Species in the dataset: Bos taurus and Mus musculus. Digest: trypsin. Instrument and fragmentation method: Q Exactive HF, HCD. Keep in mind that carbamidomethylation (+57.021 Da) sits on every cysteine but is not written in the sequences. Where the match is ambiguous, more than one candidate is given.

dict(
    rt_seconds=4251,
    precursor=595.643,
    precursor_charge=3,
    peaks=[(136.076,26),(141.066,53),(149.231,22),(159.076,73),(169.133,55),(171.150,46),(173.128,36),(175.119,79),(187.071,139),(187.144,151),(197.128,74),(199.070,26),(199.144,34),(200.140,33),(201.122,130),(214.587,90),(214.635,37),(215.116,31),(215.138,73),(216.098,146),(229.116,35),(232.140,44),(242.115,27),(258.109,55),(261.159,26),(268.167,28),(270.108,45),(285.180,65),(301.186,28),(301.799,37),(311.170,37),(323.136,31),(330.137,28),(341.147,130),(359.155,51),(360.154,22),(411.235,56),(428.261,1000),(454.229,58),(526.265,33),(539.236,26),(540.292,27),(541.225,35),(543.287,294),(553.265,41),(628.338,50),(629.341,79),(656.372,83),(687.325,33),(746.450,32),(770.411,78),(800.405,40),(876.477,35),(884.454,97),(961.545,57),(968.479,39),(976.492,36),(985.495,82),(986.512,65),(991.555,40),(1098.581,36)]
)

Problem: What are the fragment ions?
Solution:
159.076 a2
169.133 int(PV-CO)
173.128 int(LS-CO)
175.119 y1
187.071 b2
187.144 int(TL-CO)
197.128 int(PV)
201.122 int(LS)
214.635 y4²⁺
215.116 y2-NH3
215.138 int(TL)
216.098 int(SQ)
229.116 int(ID)
232.140 y2
258.109 b3
341.147 b4-H2O
359.155 b4
411.235 y4-NH3
428.261 y4
454.229 b5-H2O
526.265 y5-NH3
543.287 y5
656.372 y6
687.325 b7
770.411 y7
800.405 b8
884.454 y8
968.479 y9-NH3
985.495 y9
1098.581 y10

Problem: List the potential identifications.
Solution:
- ADATLSQITNNIDPVGR 0.99

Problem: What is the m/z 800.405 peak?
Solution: m/z 800.405 is due to b8, that is, the first 8 residues (ADATLSQI), charge 1+.

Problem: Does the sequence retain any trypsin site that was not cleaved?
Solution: Missed cleavages: none.

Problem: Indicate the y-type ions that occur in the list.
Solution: y1, y2, y4, y5, y6, y7, y8, y9 and y10.